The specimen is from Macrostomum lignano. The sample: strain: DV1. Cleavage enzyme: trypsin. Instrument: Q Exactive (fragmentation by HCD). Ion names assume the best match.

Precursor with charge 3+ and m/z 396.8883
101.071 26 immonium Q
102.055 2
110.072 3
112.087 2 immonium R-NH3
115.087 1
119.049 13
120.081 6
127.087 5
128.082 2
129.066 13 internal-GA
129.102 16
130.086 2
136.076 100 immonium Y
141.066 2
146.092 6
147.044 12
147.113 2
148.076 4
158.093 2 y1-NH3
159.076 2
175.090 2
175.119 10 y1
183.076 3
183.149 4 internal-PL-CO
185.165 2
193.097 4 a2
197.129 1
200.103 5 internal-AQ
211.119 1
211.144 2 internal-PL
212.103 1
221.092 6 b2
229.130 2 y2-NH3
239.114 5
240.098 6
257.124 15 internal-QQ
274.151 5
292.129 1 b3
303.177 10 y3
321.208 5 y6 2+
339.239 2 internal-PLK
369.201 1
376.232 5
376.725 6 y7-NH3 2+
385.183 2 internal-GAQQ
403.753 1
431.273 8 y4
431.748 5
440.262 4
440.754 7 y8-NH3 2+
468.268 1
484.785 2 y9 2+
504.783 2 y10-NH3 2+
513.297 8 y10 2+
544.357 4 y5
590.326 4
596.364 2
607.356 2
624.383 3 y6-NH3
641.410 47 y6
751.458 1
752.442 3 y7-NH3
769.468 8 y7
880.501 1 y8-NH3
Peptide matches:
1) YGAQQPLKGAR (0.99)
Modifications: none; Elemental formula: C52H85N17O15; Monoisotopic mass: 1187.6411 Da; Mass error: +1.7 ppm; Explained intensity: 70%; Bond coverage: 9 of 10; Neutral mass: 1187.643 Da